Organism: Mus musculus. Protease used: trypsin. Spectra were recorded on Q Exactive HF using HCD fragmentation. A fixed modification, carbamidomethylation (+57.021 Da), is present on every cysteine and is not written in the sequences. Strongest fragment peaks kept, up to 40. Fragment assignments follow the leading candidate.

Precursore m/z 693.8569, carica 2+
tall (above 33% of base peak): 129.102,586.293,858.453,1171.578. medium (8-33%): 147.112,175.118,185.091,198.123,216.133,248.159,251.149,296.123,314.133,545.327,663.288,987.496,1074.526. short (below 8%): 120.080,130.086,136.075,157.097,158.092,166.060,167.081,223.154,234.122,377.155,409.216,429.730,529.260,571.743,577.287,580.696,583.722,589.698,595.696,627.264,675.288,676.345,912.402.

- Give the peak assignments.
  129.102 y1-H2O
130.086 y1-NH3
147.112 y1
157.097 internal PS-CO
167.081 internal PS-H2O
185.091 internal PS
198.123 b2-H2O
216.133 b2
248.159 y2
296.123 internal PSE-H2O
314.133 internal PSE
429.730 y8++
529.260 b5
545.327 y5
577.287 y11-H2O++
586.293 y11++
627.264 internal PSEPSE
858.453 y8
987.496 y9
1074.526 y10
1171.578 y11

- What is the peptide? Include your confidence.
  1) SKPSEPSEPTVTK (very high)

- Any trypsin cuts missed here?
  There are none.

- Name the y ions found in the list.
  y1, y2, y5, y8, y9, y10 and y11.